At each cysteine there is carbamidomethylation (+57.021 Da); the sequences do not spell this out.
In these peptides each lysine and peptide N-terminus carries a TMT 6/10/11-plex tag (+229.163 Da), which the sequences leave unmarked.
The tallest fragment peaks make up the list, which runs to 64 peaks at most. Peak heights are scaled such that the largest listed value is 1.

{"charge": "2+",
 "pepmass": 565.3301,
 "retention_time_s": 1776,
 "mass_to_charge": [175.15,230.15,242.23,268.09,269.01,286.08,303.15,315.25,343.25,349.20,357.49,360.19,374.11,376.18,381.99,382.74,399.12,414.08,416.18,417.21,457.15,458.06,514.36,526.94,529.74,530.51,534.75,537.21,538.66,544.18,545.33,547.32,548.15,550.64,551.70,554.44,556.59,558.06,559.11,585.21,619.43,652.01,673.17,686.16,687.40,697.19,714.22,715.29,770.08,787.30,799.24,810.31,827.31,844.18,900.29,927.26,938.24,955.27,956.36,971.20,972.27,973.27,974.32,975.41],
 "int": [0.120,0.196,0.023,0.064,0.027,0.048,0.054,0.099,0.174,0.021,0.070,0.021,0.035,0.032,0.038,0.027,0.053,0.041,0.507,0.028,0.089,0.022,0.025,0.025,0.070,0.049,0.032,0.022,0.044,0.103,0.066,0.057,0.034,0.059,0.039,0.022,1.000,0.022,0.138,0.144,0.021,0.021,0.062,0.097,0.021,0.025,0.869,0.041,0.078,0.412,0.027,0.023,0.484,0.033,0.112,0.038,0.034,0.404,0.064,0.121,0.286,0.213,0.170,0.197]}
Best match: LNQELQR
Match confidence: 0.50
Other contenders: INQEIQR, probability 0.50
Measured neutral mass: 1128.646 Da
Assignments (top candidate):
175.15,y1
286.08,y2-NH3
303.15,y2
315.25,a1
343.25,b1
399.12,y3-NH3
416.18,y3
417.21,y3 iso1
457.15,b2
458.06,b2 iso1
556.59,precursor-H2O(2+)
585.21,b3
673.17,y5
697.19,b4-NH3
714.22,b4
715.29,b4 iso1
787.30,y6
810.31,b5-NH3
827.31,b5
955.27,b6
956.36,b6 iso1

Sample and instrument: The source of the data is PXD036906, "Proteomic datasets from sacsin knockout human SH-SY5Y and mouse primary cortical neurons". This one is from Mus musculus. Cleavage enzyme: trypsin. Method used for fragmentation: CID. Expect fragment mass errors of up to 0.5 m/z.